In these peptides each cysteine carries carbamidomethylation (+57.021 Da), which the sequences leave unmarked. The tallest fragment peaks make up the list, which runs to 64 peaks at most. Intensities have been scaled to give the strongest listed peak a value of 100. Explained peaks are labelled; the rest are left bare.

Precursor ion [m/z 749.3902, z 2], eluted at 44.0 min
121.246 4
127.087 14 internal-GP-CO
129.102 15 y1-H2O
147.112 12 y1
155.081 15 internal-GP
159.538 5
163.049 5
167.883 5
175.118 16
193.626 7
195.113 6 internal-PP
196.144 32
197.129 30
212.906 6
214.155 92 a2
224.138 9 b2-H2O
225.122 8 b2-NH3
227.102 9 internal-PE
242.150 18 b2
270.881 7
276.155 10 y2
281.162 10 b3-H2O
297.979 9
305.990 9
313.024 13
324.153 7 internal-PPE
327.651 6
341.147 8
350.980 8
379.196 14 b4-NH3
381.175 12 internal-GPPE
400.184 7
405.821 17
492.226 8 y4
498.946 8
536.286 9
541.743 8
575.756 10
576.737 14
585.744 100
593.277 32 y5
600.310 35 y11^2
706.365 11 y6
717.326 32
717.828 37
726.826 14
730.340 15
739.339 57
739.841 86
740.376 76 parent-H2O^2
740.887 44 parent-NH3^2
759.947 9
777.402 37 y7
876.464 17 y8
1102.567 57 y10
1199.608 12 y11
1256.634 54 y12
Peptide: QIGPPEVALTTDEK [almost certain]
Formula: C65H108N16O24; Monoisotopic mass: 1496.7722 Da; Share of listed intensity explained: 52%; Bonds covered: 10 of 13; Protein: Interleukin-20 receptor subunit alpha (IL20RA, Q9UHF4); Protein's organism: Homo sapiens; Measured neutral mass: 1496.766 Da; Residues the ladder does not order: Q1-I2, P5-E6, T11-D12

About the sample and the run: Taxonomy: Homo sapiens. Peptide fragmentation: HCD.